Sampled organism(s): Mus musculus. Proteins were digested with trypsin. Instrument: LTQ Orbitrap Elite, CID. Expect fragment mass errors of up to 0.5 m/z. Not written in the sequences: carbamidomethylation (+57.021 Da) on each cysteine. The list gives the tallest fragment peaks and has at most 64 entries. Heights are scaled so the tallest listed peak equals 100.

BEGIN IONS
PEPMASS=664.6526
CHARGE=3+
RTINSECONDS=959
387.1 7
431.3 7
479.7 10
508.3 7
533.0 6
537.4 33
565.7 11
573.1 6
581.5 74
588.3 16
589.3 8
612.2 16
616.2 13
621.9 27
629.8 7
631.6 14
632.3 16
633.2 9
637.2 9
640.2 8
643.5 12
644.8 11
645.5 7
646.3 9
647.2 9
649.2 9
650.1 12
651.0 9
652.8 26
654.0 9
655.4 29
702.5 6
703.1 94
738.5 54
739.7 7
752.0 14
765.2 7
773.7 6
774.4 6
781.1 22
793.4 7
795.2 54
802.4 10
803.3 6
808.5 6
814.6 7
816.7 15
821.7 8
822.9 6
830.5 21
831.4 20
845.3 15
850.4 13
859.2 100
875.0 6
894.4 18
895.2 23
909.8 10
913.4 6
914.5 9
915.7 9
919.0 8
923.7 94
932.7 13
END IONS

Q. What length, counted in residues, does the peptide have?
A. 18 amino acid residues.

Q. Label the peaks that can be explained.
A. {"y3-NH3": 387.1, "b8++": 431.3, "b11++": 581.5, "y5": 588.3, "y5 iso1": 589.3, "b13++ or y6": 703.1, "b14++": 738.5, "b15++": 795.2, "b16++": 859.2, "y16++": 875.0, "b17-H2O++ or b9-H2O": 914.5, "b17++": 923.7}

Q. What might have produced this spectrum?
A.
  SRSSSRAEANDQDAIQEK | very strong